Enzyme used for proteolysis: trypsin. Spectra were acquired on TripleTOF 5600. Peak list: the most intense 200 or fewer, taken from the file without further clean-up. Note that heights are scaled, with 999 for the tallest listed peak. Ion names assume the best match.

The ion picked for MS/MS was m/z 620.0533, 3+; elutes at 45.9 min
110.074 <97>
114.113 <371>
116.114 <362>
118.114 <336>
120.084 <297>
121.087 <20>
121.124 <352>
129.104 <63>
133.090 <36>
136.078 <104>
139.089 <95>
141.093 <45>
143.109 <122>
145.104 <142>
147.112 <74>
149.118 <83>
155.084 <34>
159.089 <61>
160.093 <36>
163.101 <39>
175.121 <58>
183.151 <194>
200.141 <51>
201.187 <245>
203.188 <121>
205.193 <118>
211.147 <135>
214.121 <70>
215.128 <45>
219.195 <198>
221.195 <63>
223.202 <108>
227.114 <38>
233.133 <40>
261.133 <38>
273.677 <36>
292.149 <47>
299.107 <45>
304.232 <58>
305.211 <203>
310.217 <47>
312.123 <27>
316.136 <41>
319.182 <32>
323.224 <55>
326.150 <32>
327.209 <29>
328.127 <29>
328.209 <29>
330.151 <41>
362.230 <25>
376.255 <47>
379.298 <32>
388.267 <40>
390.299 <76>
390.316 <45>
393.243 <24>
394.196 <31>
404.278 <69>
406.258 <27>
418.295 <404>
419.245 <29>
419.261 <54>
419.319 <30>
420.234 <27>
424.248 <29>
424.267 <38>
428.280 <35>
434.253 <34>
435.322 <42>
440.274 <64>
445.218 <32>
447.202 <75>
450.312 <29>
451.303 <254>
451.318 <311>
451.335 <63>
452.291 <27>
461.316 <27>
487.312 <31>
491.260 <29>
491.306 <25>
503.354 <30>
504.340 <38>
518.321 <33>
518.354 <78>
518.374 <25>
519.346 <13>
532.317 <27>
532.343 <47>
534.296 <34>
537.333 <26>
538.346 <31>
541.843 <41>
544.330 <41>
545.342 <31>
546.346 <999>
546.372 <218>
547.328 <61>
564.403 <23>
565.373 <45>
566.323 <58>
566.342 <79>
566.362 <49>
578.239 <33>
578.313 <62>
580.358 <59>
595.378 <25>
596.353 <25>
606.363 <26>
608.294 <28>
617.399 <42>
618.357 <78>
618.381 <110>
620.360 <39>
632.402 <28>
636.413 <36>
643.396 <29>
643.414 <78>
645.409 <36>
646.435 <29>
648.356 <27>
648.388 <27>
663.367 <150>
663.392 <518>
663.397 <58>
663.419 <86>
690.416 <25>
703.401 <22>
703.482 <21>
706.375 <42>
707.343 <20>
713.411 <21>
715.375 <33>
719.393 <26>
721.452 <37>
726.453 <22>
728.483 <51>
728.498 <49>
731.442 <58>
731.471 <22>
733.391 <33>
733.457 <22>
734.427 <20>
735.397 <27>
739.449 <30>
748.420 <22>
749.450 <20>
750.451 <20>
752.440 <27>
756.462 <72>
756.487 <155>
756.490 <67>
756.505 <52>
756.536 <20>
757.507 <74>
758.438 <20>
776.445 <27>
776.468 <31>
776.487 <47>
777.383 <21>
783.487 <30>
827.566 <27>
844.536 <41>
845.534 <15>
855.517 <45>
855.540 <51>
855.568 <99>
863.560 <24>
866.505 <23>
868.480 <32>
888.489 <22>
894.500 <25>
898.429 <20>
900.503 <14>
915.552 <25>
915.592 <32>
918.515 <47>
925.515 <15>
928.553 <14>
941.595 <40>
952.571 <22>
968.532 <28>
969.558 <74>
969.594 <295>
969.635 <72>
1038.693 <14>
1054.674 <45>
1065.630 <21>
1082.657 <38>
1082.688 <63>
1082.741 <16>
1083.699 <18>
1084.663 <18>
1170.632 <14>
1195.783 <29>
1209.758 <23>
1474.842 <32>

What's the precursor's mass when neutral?
With 1.00728 as the proton mass, (m/z − 1.00728) × 3 = 1857.138 Da.

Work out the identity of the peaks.
451.318  y1
566.342  y2
663.397  y3
776.487  y4
418.295  b1
546.346  b2
643.414  b3
756.490  b4
855.568  b5
969.594  b6
1082.688  b7
1195.783  b8
1084.663  y7-H2O
648.388  y9-NH3^2
952.571  b6-NH3
390.299  a1
518.354  a2
728.498  a4
827.566  a5
305.211  intact tag
114.113  reporter
116.114  reporter
118.114  reporter
1083.699  b7 isotope

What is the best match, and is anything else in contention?
(+304.21)-LQPIVNLLPDK(+304.21) - confident

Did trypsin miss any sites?
Count: 0.

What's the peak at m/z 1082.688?
At m/z 1082.688: b7, corresponding to the first 7 residues (LQPIVNL), charge 1+.